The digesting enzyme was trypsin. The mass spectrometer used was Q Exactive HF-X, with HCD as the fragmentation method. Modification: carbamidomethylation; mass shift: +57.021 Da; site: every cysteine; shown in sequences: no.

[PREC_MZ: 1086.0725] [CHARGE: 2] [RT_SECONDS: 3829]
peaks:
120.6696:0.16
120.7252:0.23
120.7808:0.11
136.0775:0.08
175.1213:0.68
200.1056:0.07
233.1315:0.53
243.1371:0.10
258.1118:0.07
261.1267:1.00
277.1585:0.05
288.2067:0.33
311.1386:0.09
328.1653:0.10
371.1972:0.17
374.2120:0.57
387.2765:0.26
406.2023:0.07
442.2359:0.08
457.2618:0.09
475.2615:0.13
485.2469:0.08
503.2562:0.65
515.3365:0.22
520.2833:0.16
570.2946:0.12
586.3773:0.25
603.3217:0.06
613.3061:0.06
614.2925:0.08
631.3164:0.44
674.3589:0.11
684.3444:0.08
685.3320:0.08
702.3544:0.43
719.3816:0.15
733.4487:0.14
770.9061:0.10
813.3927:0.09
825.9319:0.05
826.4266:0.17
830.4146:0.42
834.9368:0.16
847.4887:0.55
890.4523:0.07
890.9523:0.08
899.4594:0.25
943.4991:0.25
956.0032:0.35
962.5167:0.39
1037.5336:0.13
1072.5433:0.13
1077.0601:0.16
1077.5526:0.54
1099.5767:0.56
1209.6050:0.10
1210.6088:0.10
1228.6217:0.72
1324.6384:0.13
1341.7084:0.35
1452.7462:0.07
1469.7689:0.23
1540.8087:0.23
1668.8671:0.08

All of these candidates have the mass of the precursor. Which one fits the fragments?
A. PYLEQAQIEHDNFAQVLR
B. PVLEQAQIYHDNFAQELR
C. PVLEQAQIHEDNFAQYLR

Option A, PYLEQAQIEHDNFAQVLR.

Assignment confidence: highly likely
Peak identities:
imm(Y)	136.0775
y1	175.1213
QA internal	200.1056
a2	233.1315
LE internal	243.1371
EQ internal	258.1118
b2	261.1267
YL internal	277.1585
y2	288.2067
QAQ internal	328.1653
LEQ internal	371.1972
b3	374.2120
y3	387.2765
YLE internal	406.2023
LEQA internal	442.2359
a4	475.2615
b4-H2O	485.2469
b4	503.2562
y4	515.3365
y5	586.3773
a5	603.3217
b5-H2O	613.3061
b5-NH3	614.2925
b5	631.3164
a6	674.3589
b6-H2O	684.3444
b6-NH3	685.3320
b6	702.3544
y6	733.4487
y13(2+)	770.9061
b7-NH3	813.3927
y14-H2O(2+)	825.9319
y14-NH3(2+)	826.4266
b7	830.4146
y14(2+)	834.9368
y7	847.4887
y15-H2O(2+)	890.4523
y15-NH3(2+)	890.9523
y15(2+)	899.4594
b8	943.4991
y16(2+)	956.0032
y8	962.5167
y17(2+)	1037.5336
b9	1072.5433
parent-H2O(2+)	1077.0601
parent-NH3(2+)	1077.5526
y9	1099.5767
b10	1209.6050
y10-H2O	1210.6088
y10	1228.6217
b11	1324.6384
y11	1341.7084
y12-NH3	1452.7462
y12	1469.7689
y13	1540.8087
y14	1668.8671